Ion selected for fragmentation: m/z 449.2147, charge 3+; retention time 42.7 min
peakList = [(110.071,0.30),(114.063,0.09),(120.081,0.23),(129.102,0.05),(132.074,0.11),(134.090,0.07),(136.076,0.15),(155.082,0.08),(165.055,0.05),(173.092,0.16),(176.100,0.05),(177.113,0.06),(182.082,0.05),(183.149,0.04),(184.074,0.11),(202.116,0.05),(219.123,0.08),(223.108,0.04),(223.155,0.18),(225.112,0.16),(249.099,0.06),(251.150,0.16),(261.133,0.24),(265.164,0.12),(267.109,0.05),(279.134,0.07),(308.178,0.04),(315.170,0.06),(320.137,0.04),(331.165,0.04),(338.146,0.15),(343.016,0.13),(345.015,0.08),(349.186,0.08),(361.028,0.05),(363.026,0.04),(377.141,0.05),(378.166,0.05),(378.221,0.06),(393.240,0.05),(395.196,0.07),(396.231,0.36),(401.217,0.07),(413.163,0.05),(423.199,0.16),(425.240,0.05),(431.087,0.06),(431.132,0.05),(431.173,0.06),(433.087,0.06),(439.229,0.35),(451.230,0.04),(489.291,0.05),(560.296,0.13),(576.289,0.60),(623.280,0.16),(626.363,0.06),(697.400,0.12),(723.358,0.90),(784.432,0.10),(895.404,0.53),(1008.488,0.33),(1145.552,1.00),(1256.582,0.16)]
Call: AEHLGDFHRTY [0.99]
PTMs: none
Monoisotopic mass: 1344.6211 Da
Explained intensity: 62%
From protein: Proteasome inhibitor PI31 subunit (PSMF1, Q92530)
Residues: 114-124
Species: Homo sapiens
Observed mass: 1344.622 Da
Residues the ladder does not order: A1-E2, G5-D6, R9-T10
Assigned peaks:
y9	1145.552
y5	723.358
y4	576.289
y7	895.404
y3	439.229
y8	1008.488
H immonium	110.071
F immonium	120.081
int(HL-CO)	223.155
a2	173.092
int(HLGD)	423.199
int(HL)	251.150
y10-H2O	1256.582
b6	623.280
Y immonium	136.076
b3	338.146
int(EH-H2O)	249.099
int(EH)	267.109
y1	182.082
b3-H2O	320.137
b4	451.230

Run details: Species of origin: Homo sapiens. Sample conditions: material: primary tumor tissue (colon); clinical group: colorectal signet ring cell carcinoma; extract: HLA class I peptides (W6/32 immunoprecipitation). Enzyme field: none; sample not digested. Data acquired on Orbitrap Ascend.